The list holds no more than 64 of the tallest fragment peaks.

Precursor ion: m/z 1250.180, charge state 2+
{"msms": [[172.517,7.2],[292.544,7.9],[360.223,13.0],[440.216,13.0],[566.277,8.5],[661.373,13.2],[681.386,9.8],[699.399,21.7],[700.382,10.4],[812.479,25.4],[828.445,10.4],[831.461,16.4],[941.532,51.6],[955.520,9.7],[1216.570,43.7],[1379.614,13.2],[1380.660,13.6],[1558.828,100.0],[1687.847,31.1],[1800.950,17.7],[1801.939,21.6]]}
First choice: LKAGDTIIEPTSGNTGIGLAMVAAAK
Assignment confidence: 0.90
Mods: none; Chemical formula: C108H187N29O36S; Explained intensity: 72%; Bonds covered: 7 of 25; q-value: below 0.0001; Taxon: Bacillus atrophaeus; Order not shown by the fragments: L1-I7, P10-I17, G18-L19, M21-V22, A23-K26
Identified fragments: 1558.828 y17+, 941.532 b9+, 1687.847 y18+, 812.479 b8+, 699.399 b7+, 1801.939 y19+ isotope, 1800.950 y19+, 831.461 y9+, 661.373 y7+, 360.223 y4+, 681.386 b7-H2O+, 955.520 b20++

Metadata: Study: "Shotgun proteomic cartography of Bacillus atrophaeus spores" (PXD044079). The sample under study is from Bacillus atrophaeus ATCC 9372. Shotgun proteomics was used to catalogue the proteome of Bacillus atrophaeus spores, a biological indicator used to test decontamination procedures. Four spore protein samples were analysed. The digest was prepared with trypsin. The experiment used Q Exactive HF as its mass spectrometer.